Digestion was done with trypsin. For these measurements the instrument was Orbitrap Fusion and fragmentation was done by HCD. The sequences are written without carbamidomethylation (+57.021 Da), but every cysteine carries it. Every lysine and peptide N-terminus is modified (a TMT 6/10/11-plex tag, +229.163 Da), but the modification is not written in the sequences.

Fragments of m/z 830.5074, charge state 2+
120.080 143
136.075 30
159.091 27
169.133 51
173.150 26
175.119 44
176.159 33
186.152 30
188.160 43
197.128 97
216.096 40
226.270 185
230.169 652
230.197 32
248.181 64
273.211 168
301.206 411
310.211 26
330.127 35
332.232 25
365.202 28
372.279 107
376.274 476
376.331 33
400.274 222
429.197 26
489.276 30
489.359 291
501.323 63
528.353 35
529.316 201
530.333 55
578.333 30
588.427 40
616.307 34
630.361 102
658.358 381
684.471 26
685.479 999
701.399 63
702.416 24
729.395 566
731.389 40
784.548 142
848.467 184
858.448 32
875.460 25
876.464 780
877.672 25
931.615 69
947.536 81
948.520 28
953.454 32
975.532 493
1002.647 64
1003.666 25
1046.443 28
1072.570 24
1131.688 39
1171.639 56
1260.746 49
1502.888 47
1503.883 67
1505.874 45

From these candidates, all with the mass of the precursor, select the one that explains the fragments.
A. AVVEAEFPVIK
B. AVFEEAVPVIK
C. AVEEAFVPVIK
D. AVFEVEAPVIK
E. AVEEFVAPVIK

C = AVEEAFVPVIK. Matched b and y ion counts: 10 for A, 12 for B, 16 for C, 10 for D and 14 for E.

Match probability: 99%
Fragment annotation:
376.274	y(1)
489.359	y(2)
588.427	y(3)
685.479	y(4)
784.548	y(5)
931.615	y(6)
1002.647	y(7)
1131.688	y(8)
1260.746	y(9)
301.206	b(1)
400.274	b(2)
529.316	b(3)
658.358	b(4)
729.395	b(5)
876.464	b(6)
975.532	b(7)
858.448	b(6)-18
273.211	a(1)
372.279	a(2)
501.323	a(3)
630.361	a(4)
701.399	a(5)
848.467	a(6)
947.536	a(7)
169.133	internal VP-28
197.128	internal VP
310.211	internal PVI
330.127	internal EEA
429.197	internal VEEA
120.080	immonium F
230.169	intact tag